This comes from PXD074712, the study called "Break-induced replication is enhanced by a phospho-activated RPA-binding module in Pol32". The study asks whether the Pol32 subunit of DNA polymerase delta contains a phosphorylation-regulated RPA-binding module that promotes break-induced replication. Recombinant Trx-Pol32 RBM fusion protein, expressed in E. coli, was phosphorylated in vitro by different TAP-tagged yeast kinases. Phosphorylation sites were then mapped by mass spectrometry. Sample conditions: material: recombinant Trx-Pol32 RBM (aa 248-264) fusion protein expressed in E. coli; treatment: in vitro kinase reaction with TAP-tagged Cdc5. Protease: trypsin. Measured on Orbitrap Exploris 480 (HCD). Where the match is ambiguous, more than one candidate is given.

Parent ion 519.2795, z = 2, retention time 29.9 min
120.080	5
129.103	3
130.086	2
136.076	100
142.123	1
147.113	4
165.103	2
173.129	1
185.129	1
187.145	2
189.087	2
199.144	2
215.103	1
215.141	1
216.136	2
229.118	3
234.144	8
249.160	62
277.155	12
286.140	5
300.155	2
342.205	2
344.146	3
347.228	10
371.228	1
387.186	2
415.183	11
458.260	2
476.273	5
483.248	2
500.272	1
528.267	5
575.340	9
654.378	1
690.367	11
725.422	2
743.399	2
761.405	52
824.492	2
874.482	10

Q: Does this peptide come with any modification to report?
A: None to report.

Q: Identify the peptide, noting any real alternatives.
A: YLADVELSK (very high, 99%)

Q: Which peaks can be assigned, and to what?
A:
129.103	y1-H2O
130.086	y1-NH3
136.076	Y immonium
147.113	y1
185.129	int. LA
215.103	int. DV
216.136	y2-H2O
229.118	int. VE
234.144	y2
249.160	a2
277.155	b2
286.140	int. ADV
300.155	int. LAD
344.146	int. DVE
347.228	y3
415.183	int. ADVE
458.260	y4-H2O
476.273	y4
575.340	y5
690.367	y6
743.399	y7-H2O
761.405	y7
874.482	y8

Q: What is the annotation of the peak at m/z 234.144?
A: That peak, m/z 234.144, is y2: the last 2 residues (SK), charge 1+.